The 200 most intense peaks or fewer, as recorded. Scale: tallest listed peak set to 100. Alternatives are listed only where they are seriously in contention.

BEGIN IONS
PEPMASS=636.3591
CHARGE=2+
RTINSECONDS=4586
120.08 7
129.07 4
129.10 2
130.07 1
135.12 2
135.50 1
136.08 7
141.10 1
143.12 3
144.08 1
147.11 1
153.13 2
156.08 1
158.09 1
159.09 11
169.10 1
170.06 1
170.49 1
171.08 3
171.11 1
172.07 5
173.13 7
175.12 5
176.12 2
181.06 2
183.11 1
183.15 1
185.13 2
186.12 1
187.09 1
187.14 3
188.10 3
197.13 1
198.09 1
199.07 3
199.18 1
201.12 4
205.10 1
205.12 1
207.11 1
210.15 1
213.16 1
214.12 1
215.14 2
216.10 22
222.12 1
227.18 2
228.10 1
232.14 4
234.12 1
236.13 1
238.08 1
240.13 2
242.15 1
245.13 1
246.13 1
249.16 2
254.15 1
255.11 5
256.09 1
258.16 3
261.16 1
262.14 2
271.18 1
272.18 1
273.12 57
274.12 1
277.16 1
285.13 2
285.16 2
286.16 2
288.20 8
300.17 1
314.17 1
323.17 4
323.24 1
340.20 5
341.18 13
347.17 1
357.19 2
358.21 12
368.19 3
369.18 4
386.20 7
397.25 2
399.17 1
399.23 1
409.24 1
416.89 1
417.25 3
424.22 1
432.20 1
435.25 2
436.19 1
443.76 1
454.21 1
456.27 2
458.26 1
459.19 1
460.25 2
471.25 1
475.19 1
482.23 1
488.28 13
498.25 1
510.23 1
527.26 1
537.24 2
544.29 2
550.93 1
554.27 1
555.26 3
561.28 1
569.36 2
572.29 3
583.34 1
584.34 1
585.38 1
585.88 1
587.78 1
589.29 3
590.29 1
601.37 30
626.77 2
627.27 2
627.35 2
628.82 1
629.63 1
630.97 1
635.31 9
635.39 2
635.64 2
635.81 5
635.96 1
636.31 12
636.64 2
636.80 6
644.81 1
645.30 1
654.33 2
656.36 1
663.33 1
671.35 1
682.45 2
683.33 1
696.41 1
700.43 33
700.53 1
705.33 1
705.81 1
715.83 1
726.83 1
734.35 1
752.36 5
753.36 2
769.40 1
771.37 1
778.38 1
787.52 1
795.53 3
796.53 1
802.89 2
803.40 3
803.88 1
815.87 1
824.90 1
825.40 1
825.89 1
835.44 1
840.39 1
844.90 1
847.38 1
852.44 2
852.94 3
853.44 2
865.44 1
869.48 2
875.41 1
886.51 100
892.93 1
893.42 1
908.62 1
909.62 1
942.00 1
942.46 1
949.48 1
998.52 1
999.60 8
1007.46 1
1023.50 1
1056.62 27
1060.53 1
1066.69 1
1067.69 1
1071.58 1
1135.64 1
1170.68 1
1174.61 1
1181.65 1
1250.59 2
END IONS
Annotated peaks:
y1+ +R	175.12
y2+ +L	288.20
y3+ +E	417.25
y4+ +A	488.28
y5+ +L	601.37
y6+ +V	700.43
y7+ +W	886.51
y7++	443.76
y8+ +I	999.60
y9+ +G	1056.62
b2+ +TN	216.10
b3+ +G	273.12
b4+ +I	386.20
b5+ +W	572.29
b6+ +V	671.35
y1-NH3+	158.09
y2-NH3+	271.18
y3-H2O+	399.23
y7-NH3+	869.48
y7-NH3++	435.25
b2-H2O+	198.09
b2-NH3+	199.07
b3-H2O+	255.11
b3-NH3+	256.09
b4-H2O+	368.19
b4-NH3+	369.18
b5-H2O+	554.27
b5-NH3+	555.26
b6-NH3+	654.33
a2+	188.10
a4+	358.21
a5+	544.29
precursor-H2O++	627.35
int GI-CO	143.12
int NG-CO	144.08
int GI	171.11
int NG	172.07
int LA	185.13
int VL	213.16
int WV-CO	258.16
int IW-CO	272.18
int NGI	285.16
int WV	286.16
int IW	300.17
int LAE	314.17
int GIW	357.19
immonium W	159.09
b3+ iso1	274.12
Match: TNGIWVLAELR (confidence 99%)
Formula: C58H94N16O16 | Cleavages seen: 9 of 10 | Precursor neutral mass: 1270.704 Da

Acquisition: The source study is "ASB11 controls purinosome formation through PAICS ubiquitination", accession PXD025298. The sample derives from Homo sapiens. The study asks how the E3 ligase adaptor ASB11 controls purinosome formation through ubiquitination of the purine synthesis enzyme PAICS. Cells overexpressing ASB11 (heavy SILAC) or an empty vector (light SILAC) were treated with MG132 and mixed, and ubiquitinated peptides were enriched to map ASB11 substrates. Digested with trypsin. Method used for fragmentation: HCD.